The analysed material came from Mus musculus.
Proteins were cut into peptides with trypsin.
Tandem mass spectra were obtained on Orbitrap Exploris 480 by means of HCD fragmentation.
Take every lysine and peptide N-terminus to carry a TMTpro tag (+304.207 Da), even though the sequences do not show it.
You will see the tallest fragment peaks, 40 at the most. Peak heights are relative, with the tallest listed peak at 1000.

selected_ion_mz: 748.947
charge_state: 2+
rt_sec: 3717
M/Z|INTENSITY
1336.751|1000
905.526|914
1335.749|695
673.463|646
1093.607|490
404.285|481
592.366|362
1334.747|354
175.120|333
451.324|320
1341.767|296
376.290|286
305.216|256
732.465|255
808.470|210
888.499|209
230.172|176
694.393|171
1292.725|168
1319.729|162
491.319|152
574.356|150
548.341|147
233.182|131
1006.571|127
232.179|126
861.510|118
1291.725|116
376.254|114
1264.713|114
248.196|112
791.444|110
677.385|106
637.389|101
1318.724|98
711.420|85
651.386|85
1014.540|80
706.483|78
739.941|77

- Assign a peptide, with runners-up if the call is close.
  VSTPPPPGTAIR (near certain, 99%)

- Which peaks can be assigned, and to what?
  y9: 905.526
y11: 1093.607
b1: 404.285
b3: 592.366
y1: 175.120
a1: 376.290
whole tag: 305.216
y8: 808.470
y9-NH3: 888.499
y7-NH3: 694.393
b2: 491.319
b3-H2O: 574.356
y10: 1006.571
y8-NH3: 791.444
y7: 711.420
prec-H2O^2: 739.941

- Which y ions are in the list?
  y1, y7, y8, y9, y10 and y11.

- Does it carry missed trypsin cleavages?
  No.

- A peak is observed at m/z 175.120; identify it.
  At m/z 175.120 the ion is y1, which denotes the last residue (R), charge 1+.

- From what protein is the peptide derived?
  Tumor protein p73 (Tp73, Q9JJP2), residues 157 to 168 (other genes whose proteins hold it: 1).